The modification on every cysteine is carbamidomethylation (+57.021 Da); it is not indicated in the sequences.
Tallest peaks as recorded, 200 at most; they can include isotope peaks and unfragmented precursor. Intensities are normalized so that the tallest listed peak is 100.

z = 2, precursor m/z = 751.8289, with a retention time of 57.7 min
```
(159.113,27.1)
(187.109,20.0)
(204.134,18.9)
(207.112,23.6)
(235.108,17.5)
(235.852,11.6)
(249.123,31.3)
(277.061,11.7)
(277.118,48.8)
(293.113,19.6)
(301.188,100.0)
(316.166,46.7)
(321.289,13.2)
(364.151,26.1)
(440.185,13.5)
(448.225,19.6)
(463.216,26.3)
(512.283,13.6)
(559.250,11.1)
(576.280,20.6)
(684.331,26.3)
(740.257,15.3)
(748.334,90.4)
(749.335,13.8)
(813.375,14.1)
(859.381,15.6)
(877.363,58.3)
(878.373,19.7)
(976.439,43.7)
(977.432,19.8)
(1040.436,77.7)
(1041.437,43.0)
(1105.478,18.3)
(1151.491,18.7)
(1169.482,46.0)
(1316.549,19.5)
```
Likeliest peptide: VSFEYEGDQM(ox)PGK
Chance of being right: 0.99
PTMs: oxidation on M10
Molecular formula: C65H95N15O24S
Theoretical neutral mass: 1501.6395 Da
Cleavages seen: 9 of 12
Precursor neutral mass: 1501.643 Da
Residues the ladder does not order: V1-S2, G7-D8, G12-K13
Annotation:
159.113 a2
187.109 b2
204.134 y2
207.112 internal-SF-CO
235.108 internal-SF
249.123 internal-FE-CO
277.118 internal-FE
293.113 internal-EY
301.188 y3
316.166 b3-H2O
364.151 internal-SFE
440.185 internal-FEY
448.225 y4
463.216 b4
512.283 y5-CH4SO
559.250 y5-NH3
576.280 y5
684.331 y7-CH4SO
748.334 y7
749.335 y7 13C
813.375 y8-CH4SO
877.363 y8
878.373 y8 13C
976.439 y9-CH4SO
1040.436 y9
1041.437 y9 13C
1105.478 y10-CH4SO
1151.491 y10-H2O
1169.482 y10
1316.549 y11

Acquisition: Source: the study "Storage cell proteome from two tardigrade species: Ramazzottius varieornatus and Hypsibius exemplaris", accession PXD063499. The study covers Ramazzottius varieornatus and Hypsibius exemplaris. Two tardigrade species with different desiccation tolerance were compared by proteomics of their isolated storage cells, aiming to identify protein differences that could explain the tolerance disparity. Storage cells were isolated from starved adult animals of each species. Conditions of this sample: material: storage cells; treatment: starved 48 h. Proteolysis was carried out with trypsin. Instrument: Orbitrap Exploris 480; fragmentation: HCD.